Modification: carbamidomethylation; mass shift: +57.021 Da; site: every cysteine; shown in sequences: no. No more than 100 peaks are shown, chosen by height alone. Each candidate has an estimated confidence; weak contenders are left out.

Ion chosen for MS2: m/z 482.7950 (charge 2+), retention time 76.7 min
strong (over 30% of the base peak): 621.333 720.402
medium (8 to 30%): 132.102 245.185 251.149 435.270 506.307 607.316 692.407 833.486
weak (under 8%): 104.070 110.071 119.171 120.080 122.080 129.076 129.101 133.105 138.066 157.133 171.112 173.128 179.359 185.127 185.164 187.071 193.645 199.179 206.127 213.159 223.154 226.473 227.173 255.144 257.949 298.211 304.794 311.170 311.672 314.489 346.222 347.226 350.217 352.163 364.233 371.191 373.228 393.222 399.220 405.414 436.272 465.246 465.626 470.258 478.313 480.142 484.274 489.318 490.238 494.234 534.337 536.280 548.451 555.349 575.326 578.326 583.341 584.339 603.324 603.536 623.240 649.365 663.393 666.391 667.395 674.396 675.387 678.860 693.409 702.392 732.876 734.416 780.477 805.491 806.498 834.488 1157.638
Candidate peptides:
1) HLLAADVLL: confident
Precursor error: +0.1 ppm; Cleavages seen: 7 of 8; Protein: WD repeat and FYVE domain-containing protein 3 (WDFY3, Q8IZQ1); Precursor neutral mass: 963.575 Da; Residues the ladder does not order: H1-L2
Interpreted peaks:
* 110.071 = immonium H
* 132.102 = y1
* 133.105 = y1 M+1
* 157.133 = internal LA-CO
* 185.127 = internal LA
* 185.164 = internal VL-CO
* 187.071 = internal AD
* 213.159 = internal VL
* 223.154 = a2
* 227.173 = y2-H2O
* 245.185 = y2
* 251.149 = b2
* 298.211 = internal LLA
* 311.170 = b6++
* 346.222 = b3-H2O
* 347.226 = b3-H2O M+1
* 364.233 = b3
* 371.191 = internal LAAD
* 399.220 = internal ADVL
* 435.270 = b4
* 436.272 = b4 M+1
* 478.313 = a5
* 506.307 = b5
* 583.341 = y6-H2O
* 584.339 = y6-H2O M+1
* 603.324 = b6-H2O
* 621.333 = b6
* 692.407 = a7
* 693.409 = a7 M+1
* 702.392 = b7-H2O
* 720.402 = b7
* 805.491 = a8
* 806.498 = a8 M+1
* 833.486 = b8
* 834.488 = b8 M+1

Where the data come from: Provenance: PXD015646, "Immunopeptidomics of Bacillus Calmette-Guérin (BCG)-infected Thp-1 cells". The study looks for mycobacterial peptides presented by HLA molecules on THP-1 macrophages infected with BCG, to find new tuberculosis vaccine antigens. HLA class I (W6/32) peptides were eluted from infected cells under several conditions (live or heat-killed BCG, with or without IFN-gamma plus anti-IL10, harvested at 1 or 7 days). Each sample was split into two HPLC fraction pools. The sample: organism: Homo sapiens infected with Mycobacterium bovis BCG; strain: THP-1; material: macrophage-like cells (PMA-differentiated); treatment: infection with BCG-GFP; extract: HLA class I-bound peptides (W6/32 immunoprecipitation); fraction: pooled odd HPLC fractions. The spectra come from peptides that were not subjected to protease digestion. The peptides were measured on Orbitrap Fusion Lumos.